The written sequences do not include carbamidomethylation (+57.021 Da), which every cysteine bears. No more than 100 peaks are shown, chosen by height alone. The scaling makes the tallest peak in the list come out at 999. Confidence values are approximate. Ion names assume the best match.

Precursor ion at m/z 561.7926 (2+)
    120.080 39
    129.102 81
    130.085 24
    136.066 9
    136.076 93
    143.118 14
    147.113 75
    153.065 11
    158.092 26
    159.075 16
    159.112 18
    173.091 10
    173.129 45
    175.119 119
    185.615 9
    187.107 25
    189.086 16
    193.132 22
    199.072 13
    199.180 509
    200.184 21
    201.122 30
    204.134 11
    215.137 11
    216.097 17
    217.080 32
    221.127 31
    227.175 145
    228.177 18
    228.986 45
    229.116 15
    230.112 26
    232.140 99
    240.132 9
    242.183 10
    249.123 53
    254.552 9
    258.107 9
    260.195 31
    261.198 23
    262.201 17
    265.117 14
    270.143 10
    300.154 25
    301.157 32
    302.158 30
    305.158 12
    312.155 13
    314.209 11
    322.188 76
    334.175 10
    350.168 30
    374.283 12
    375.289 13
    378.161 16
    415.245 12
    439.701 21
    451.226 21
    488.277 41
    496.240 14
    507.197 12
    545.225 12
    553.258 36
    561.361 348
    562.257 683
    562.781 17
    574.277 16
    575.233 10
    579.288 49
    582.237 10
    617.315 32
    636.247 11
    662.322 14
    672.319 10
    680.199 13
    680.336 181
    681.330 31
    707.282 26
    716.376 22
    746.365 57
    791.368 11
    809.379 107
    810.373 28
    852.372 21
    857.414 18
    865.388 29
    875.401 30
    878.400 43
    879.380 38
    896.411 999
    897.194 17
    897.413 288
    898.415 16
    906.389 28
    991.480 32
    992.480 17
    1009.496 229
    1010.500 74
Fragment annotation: y1 175.119; y2 322.188; y3 451.226; y4 579.288; y5 680.336; y6 809.379; y7 896.411; y8 1009.496; b2 227.175; b3 314.209; y1-NH3 158.092; y2-NH3 305.158; y5-H2O 662.322; y6-H2O 791.368; y7-H2O 878.400; y7-NH3 879.380; y7-H2O 2+ 439.701; y8-H2O 991.480; a2 199.180; internal LS-CO 173.129; internal SE-CO 189.086; internal SE-H2O 199.072; internal LS 201.122; internal SE 217.080; internal TQ 230.112; internal QE 258.107; F immonium 120.080; a2 M+1 200.184; b2 M+1 228.177; y7 M+1 897.413; y7 M+2 898.415; y8-H2O M+1 992.480; y8 M+1 1010.500
Suggested sequence: ILSETQEFR
Conf.: 99%
Formula: C49H79N13O17; Precursor error: -0.9 ppm; Intensity explained: 56%; Cleavages seen: 8 of 8; Precursor neutral mass: 1121.571 Da; Order not shown by the fragments: none

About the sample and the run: Experimental condition: organism: Metallosphaera javensis and Candidatus Micrarchaeota ARM-1; material: whole cells; treatment: co-culture with symbiont ARM-1. The protease used was trypsin. How were the spectra acquired? On Orbitrap Exploris 480, using HCD.